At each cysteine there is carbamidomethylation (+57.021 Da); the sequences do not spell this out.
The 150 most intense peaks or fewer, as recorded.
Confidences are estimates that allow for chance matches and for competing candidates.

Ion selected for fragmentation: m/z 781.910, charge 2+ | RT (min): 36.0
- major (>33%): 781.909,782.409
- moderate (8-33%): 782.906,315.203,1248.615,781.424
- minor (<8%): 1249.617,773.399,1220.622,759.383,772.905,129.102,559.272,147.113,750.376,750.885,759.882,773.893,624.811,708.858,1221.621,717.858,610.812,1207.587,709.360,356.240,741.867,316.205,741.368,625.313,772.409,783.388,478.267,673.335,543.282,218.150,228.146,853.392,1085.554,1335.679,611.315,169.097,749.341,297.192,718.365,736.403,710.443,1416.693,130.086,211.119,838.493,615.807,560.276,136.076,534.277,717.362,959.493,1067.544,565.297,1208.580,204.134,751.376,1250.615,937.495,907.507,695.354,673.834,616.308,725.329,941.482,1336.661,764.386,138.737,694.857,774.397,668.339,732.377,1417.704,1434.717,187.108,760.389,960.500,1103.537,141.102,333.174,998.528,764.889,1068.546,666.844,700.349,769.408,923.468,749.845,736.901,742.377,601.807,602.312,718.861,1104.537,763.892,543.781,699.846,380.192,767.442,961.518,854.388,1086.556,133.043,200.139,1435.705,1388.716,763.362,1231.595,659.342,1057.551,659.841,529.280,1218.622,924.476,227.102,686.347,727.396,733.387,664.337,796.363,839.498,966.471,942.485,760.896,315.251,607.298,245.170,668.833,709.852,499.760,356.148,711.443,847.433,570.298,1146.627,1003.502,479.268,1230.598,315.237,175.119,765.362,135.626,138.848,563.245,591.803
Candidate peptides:
- ARKPGSIGACSYPAK | 99%
Modifications: only the fixed ones
Matched intensity: 83%
Bonds covered: 11 of 14
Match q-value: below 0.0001
Residues whose order the peaks leave open: A1-R2, P4-S6
Explained peaks: y1 = 147.113, y2 = 218.150, y3 = 315.203, y4 = 478.267, y5 = 565.297, y6 = 725.329, y7 = 796.363, y8 = 853.392, y9 = 966.471, y12 = 1207.587, y13 = 1335.679, y13++ = 668.339, b2 = 228.146, b3 = 356.240, b7 = 710.443, b8 = 767.442, b9 = 838.493, b10 = 998.528, b10++ = 499.760, b11 = 1085.554, b11++ = 543.282, b12 = 1248.615, b12++ = 624.811, b13++ = 673.335, b14 = 1416.693, b14++ = 708.858, y1-H2O = 129.102, y1-NH3 = 130.086, y2-H2O = 200.139, y3-H2O = 297.192, y13-H2O++ = 659.342, b2-NH3 = 211.119, b11-H2O = 1067.544, b11-H2O++ = 534.277, b12-H2O = 1230.598, b12-NH3 = 1231.595, b12-H2O++ = 615.807, b13-H2O++ = 664.337, b14-H2O++ = 699.846, b14-NH3++ = 700.349, a11 = 1057.551, a12 = 1220.622, a14 = 1388.716, parent-H2O++ = 772.905, parent-NH3++ = 773.399, parent++ = 781.909, internal PA-CO = 141.102, internal PA = 169.097, immonium C(cam) = 133.043, immonium Y = 136.076, y3 isotope = 316.205, y4 isotope = 479.268, b11++ isotope = 543.781, b12-H2O++ isotope = 616.308, b12++ isotope = 625.313, y13-H2O++ isotope = 659.841, b13++ isotope = 673.834, b14++ isotope = 709.360, b7 isotope = 711.443, parent++ isotope = 782.409, parent++ 2nd isotope = 782.906, b9 isotope = 839.498, y8 isotope = 854.388, b11-H2O isotope = 1068.546, b11 isotope = 1086.556, a12 isotope = 1221.621, b12 isotope = 1249.617, b12 2nd isotope = 1250.615, b14 isotope = 1417.704

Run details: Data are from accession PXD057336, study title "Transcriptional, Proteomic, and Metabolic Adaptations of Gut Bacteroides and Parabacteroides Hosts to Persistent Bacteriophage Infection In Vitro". Proteins were digested with trypsin. Tandem mass spectra were obtained on Orbitrap Exploris 480 by means of HCD fragmentation.